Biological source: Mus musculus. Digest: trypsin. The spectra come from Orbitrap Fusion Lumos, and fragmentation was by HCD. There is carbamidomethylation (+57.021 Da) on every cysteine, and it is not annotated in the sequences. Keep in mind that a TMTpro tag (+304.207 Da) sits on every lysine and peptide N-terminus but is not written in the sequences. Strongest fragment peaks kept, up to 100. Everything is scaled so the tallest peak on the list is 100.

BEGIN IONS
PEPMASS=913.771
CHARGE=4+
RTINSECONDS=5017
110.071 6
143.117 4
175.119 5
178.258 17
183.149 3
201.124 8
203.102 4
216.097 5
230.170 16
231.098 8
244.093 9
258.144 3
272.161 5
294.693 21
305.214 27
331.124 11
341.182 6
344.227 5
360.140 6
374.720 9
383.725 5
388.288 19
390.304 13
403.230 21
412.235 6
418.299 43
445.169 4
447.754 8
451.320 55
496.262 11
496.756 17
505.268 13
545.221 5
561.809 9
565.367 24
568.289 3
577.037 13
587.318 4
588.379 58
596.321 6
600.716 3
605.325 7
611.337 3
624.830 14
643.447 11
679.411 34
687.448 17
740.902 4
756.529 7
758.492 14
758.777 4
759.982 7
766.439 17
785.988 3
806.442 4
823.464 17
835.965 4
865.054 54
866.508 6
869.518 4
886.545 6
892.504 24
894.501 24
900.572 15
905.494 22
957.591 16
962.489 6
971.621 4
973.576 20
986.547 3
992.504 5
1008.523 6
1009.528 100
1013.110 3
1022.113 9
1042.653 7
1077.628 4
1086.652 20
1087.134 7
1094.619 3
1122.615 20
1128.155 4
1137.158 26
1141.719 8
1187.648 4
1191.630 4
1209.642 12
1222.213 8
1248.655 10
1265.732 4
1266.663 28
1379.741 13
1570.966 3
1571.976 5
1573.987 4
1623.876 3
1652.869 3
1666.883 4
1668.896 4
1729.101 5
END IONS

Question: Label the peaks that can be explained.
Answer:
110.07  imm H
201.12  int LS
203.10  int TE-CO
216.10  int SQ
231.10  int TE
244.09  int EN
258.14  int LSG
272.16  int GIT
294.69  y2 2+
305.21  tag ion
331.12  int SGAD
344.23  y3 2+
360.14  int TEE
390.30  a1
418.30  b1
451.32  y1
565.37  b2
577.04  y10 3+
588.38  y2
600.72  y11 3+
643.45  int PLK
679.41  b3
687.45  y3
756.53  int PLKL
758.49  y4
759.98  y8 2+
766.44  b4
806.44  b5-NH3
823.46  b5
865.05  y10 2+
866.51  a6
869.52  y5-NH3
886.55  y5
894.50  b6
900.57  y11 2+
957.59  y12 2+
971.62  int PLKLSQ
973.58  y6
992.50  b7-NH3
1009.53  b7
1013.11  y13-H2O 2+
1022.11  y13 2+
1077.63  y14-H2O 2+
1086.65  y7
1094.62  a8
1122.62  b8
1128.16  y15-H2O 2+
1137.16  y15 2+
1191.63  b9-H2O
1209.64  b9
1222.21  y17 2+
1248.66  b10-H2O
1265.73  y18 2+
1266.66  b10
1379.74  b11
1729.10  y10

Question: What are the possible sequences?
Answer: IFNSGADLSGITEENAPLKLSQAVHK
Posterior probability: 0.99